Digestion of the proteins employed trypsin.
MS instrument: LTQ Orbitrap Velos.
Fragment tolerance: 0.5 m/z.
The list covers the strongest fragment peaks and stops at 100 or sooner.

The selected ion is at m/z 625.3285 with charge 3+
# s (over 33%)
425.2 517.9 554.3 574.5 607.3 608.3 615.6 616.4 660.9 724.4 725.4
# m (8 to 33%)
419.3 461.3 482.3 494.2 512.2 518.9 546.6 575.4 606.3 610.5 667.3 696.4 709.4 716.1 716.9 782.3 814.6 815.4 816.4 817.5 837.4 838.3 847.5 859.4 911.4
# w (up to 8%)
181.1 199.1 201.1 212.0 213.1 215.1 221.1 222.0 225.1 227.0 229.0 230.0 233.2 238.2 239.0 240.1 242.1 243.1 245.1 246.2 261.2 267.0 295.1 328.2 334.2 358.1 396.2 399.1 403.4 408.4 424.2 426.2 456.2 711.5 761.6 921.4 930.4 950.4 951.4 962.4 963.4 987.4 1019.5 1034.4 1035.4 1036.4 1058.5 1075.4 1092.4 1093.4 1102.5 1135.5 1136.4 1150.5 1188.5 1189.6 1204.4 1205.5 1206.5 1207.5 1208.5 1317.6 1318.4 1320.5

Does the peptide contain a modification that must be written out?
Yes. What should be reported: a SILAC label on K1 and a heavy SILAC label on R15.

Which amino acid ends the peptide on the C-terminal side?
Arginine, i.e. R.

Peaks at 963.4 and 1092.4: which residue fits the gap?
The residue mass of glutamate (E) is 129.0, which matches the gap of 129.0.

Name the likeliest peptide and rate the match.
{"K[Label:2H(4)]IPNPDFFEDLEPFR[Label:13C(6)]": 0.99}

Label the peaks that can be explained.
m/z 246.2: b2
m/z 328.2: y2
m/z 334.2: y5^2
m/z 425.2: y3
m/z 426.2: y3 isotope
m/z 456.2: y7^2
m/z 482.3: b8^2
m/z 546.6: b9^2
m/z 554.3: y4 or b5
m/z 660.9: y10^2 or b11^2
m/z 667.3: y5
m/z 709.4: y11^2
m/z 725.4: b12^2
m/z 782.3: y6
m/z 814.6: y13^2
m/z 847.5: b14^2
m/z 911.4: y7
m/z 963.4: b8
m/z 1058.5: y8
m/z 1092.4: b9
m/z 1093.4: b9 isotope
m/z 1188.5: y9-NH3
m/z 1207.5: b10
m/z 1208.5: b10 isotope

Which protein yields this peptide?
Calnexin (CANX, P27824), residues 401 to 415.

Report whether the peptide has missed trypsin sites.
It has none.

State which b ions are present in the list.
b2, b8, b9, b10, b12 and b14.